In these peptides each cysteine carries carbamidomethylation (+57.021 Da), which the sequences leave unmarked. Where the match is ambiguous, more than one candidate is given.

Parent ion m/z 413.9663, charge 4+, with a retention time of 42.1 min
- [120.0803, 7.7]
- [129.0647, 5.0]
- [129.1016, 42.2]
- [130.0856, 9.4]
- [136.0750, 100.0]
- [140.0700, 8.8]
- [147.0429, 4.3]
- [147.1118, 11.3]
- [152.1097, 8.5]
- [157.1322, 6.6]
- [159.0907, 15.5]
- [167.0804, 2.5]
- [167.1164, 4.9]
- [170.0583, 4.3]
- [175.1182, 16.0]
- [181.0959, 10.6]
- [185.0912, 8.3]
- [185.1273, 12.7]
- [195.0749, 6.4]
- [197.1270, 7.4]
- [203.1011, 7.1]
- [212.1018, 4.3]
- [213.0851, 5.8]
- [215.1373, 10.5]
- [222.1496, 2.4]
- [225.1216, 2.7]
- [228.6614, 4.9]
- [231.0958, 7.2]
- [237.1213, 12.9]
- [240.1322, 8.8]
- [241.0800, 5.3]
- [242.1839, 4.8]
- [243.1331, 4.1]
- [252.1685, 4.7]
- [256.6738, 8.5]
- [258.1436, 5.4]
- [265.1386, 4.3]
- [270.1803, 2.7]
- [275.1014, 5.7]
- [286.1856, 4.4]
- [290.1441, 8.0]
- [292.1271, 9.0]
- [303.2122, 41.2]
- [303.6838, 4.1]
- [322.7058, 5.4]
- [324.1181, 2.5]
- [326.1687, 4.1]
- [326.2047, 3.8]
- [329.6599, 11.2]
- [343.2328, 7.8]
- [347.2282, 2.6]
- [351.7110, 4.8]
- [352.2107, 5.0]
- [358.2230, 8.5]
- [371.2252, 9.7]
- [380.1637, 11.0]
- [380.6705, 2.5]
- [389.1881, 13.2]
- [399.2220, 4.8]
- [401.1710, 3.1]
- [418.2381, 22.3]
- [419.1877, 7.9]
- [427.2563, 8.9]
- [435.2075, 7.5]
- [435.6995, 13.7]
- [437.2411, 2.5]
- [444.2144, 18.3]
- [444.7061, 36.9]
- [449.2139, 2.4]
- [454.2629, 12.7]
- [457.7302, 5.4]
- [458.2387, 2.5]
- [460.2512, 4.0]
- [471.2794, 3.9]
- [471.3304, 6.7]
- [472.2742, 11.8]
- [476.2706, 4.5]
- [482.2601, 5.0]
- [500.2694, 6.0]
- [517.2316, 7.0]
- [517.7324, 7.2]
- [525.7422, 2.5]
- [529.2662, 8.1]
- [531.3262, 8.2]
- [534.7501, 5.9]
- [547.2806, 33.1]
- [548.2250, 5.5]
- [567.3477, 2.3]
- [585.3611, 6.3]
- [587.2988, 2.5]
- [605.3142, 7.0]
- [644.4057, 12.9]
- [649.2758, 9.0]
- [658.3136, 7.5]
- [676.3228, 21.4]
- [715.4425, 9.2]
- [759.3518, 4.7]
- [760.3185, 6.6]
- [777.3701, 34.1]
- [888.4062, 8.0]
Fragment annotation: 147.1118: y(1) +K; 303.2122: y(2) +R; 152.1097: y(2)^2; 418.2381: y(3) +D; 547.2806: y(4) +E; 676.3228: y(5) +E; 777.3701: y(6) +T; 389.1881: y(6)^2; 534.7501: y(8)^2 +YQ; 242.1839: b(2) +IK; 371.2252: b(3) +E; 585.3611: b(5) +LT; 129.1016: y(1)-H2O; 130.0856: y(1)-NH3; 286.1856: y(2)-NH3; 529.2662: y(4)-H2O; 265.1386: y(4)-H2O^2; 658.3136: y(5)-H2O; 329.6599: y(5)-H2O^2; 759.3518: y(6)-H2O; 380.6705: y(6)-NH3^2; 888.4062: y(7)-NH3; 444.2144: y(7)-H2O^2; 444.7061: y(7)-NH3^2; 525.7422: y(8)-H2O^2; 567.3477: b(5)-H2O; 343.2328: a(3); 197.1270: internal LT-H2O; 203.1011: internal TE-CO; 213.0851: internal TE-H2O; 215.1373: internal LT; 225.1216: internal EL-H2O; 231.0958: internal TE; 240.1322: internal KE-H2O; 243.1331: internal EL; 258.1436: internal KE; 292.1271: internal YQ; 472.2742: internal KELT; 136.0750: imm. Y
Best match: IKELTYQTEEDRK
Confidence: 95%
Mods: none; Monoisotopic mass: 1651.8417 Da; Share of listed intensity explained: 58%; Residues the ladder does not order: I1-K2, L4-T5, Y6-Q7

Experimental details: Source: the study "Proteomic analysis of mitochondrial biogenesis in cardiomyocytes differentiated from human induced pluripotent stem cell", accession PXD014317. Organisms in this study: Homo sapiens and Mus musculus. Recorded for this sample: material: iPSC-derived cardiomyocytes; time: day 40 of differentiation; extract: mitochondria-enriched protein extract. Digestion of the proteins employed trypsin. The experiment used Q Exactive as its mass spectrometer.